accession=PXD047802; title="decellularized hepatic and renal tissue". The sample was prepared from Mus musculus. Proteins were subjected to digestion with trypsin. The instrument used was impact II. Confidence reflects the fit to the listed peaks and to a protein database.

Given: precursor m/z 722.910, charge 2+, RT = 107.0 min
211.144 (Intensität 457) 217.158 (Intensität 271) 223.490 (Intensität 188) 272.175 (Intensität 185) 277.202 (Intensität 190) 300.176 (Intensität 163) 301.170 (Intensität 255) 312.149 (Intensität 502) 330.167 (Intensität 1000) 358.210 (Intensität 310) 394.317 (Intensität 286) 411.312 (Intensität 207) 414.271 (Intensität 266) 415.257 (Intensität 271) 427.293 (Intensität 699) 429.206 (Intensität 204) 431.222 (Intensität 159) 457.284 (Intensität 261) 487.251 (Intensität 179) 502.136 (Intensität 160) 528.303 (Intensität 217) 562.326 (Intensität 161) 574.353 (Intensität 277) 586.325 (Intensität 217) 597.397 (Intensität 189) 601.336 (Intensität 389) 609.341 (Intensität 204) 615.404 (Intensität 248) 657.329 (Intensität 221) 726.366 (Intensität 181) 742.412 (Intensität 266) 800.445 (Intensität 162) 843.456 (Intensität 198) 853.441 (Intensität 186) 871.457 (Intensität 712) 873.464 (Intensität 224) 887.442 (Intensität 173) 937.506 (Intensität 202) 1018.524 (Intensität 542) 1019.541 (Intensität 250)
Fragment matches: 217.158 y2 | 427.293 y4 | 330.167 b3 | 742.412 b6 | 871.457 b7 | 1018.524 b8 | 853.441 b7-18 | 457.284 internal-FPLV
Suggested sequence: LTDIWLEFPLVV
Match confidence: fair, 80%
Lower-ranked matches: nothing close